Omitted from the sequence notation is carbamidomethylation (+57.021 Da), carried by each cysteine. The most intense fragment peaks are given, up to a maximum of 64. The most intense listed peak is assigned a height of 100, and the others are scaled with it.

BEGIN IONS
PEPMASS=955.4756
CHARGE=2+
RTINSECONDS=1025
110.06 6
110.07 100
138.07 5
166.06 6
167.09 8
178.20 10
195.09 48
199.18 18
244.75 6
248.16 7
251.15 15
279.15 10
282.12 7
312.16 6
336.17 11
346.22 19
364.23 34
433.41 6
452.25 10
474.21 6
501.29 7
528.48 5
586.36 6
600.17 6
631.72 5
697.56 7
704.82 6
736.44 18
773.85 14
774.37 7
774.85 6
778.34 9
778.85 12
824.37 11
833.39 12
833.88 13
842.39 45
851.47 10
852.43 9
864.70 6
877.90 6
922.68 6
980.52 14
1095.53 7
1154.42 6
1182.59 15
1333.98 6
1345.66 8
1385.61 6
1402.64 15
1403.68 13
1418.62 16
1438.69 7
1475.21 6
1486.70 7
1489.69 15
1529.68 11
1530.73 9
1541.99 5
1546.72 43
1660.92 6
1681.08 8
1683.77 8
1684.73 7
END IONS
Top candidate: IIHGSGYSDEDRKGFTK (confidence 99%)
Formula: C83H128N24O28 | Calculated monoisotopic mass: 1908.9330 Da | Error: +1.9 ppm | Share of listed intensity explained: 65% | Bond coverage: 12 of 16 | Stretches of unproven order: R12-K13, G14-F15, T16-K17
What each peak is:
  248.16 y2
  452.25 y4
  736.44 y6
  851.47 y7
  980.52 y8
  1095.53 y9
  1182.59 y10
  1345.66 y11
  1402.64 y12
  1489.69 y13
  1546.72 y14
  773.85 y14++
  1683.77 y15
  842.39 y15++
  364.23 b3
  1385.61 y12-NH3
  1529.68 y14-NH3
  833.39 y15-H2O++
  833.88 y15-NH3++
  346.22 b3-H2O
  199.18 a2
  167.09 internal HG-CO
  195.09 internal HG
  251.15 internal IH
  282.12 internal HGS
  110.07 immonium H

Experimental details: The sample: run type: standard. Fragmentation type: HCD. These are synthetic peptides, not a digest.